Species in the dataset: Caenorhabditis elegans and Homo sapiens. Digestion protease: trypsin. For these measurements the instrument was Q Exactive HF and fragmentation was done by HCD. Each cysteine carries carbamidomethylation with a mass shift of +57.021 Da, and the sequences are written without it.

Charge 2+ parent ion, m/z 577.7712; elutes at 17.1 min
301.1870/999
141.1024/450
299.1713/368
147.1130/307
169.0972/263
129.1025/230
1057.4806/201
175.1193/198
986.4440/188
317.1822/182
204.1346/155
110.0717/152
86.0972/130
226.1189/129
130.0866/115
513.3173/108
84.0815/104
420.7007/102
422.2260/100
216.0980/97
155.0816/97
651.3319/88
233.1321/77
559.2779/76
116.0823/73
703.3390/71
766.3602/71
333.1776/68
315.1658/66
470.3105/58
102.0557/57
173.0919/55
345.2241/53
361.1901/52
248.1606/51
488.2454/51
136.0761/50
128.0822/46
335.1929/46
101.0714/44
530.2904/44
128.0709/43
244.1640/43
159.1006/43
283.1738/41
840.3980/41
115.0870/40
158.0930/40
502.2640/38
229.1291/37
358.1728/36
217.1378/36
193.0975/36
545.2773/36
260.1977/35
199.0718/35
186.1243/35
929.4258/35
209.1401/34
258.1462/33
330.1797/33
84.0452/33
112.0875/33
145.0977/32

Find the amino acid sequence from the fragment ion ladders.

Precursor m/z = 577.7712, charge = 2+, neutral mass = 1153.528 Da.

Stepping through the y ions from the C-terminus, beginning from water plus a proton (19.018):
y1 147.1130: +128.0952 = K
y2 248.1606: +101.0476 = T
y3 335.1929: +87.0323 = S
y4 422.2260: +87.0331 = S
y6 651.3319: +229.1059 = a mass that would fit Q + T
y7 766.3602: +115.0283 = D
y8 929.4258: +163.0656 = Y
y9 986.4440: +57.0182 = G
y10 1057.4806: +71.0366 = A
Final y -> MH+: 97.05 = P

In the b series, reading runs from the N-terminus and begins at a proton (1.007):
b2 169.0972: +168.0899 = a mass that would fit A + P
b3 226.1189: +57.0217 = G

So far the sequence reads PAGYD[229.1059]SSTK, with masses in place of the unread parts.

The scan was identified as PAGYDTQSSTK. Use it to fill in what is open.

229.1059 = TQ (calculated 229.106)
The whole peptide comes to 1153.525 Da, against 1153.528 measured.

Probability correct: 99%
Matched peaks: 84.0452 [immonium Q-NH3] | 84.0815 [immonium K-NH3] | 101.0714 [immonium Q] | 129.1025 [y1-H2O] | 130.0866 [y1-NH3] | 136.0761 [immonium Y] | 141.1024 [a2] | 147.1130 [y1] | 169.0972 [b2] | 226.1189 [b3] | 248.1606 [y2] | 317.1822 [y3-H2O] | 335.1929 [y3] | 422.2260 [y4] | 651.3319 [y6] | 766.3602 [y7] | 929.4258 [y8] | 986.4440 [y9] | 1057.4806 [y10]